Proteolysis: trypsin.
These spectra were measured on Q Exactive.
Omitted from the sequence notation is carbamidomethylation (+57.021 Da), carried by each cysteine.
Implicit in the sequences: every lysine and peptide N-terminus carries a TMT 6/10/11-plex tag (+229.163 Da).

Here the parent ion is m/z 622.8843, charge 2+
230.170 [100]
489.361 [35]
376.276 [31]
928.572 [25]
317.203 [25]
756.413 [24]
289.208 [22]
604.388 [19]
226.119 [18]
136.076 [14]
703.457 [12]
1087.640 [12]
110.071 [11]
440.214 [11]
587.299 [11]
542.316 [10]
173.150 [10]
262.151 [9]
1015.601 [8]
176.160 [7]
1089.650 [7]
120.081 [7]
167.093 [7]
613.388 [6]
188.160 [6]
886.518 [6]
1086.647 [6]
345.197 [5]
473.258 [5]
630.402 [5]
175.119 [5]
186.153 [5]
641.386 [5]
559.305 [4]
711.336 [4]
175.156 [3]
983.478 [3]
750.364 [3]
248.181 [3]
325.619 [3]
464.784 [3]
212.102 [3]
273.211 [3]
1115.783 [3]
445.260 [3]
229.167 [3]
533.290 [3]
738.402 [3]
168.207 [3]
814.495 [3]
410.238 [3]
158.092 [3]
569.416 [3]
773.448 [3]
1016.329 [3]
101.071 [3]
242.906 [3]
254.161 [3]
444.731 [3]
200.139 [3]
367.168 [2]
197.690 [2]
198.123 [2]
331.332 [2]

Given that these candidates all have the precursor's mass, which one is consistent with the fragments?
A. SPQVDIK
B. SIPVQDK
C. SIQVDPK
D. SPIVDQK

Option A. Ion types: b and y; matched: 10 for A, 4 for B, 4 for C and 4 for D.

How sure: 98%
Peaks accounted for:
| m/z | ion |
|---|---|
| 101.071 | immonium Q |
| 230.170 | whole tag |
| 289.208 | a1 |
| 317.203 | b1 |
| 376.276 | y1 |
| 440.214 | internal PQVD |
| 464.784 | y6^2+ |
| 489.361 | y2 |
| 542.316 | b3 |
| 604.388 | y3 |
| 613.388 | a4 |
| 641.386 | b4 |
| 703.457 | y4 |
| 738.402 | b5-H2O |
| 756.413 | b5 |
| 814.495 | y5-NH3 |
| 928.572 | y6 |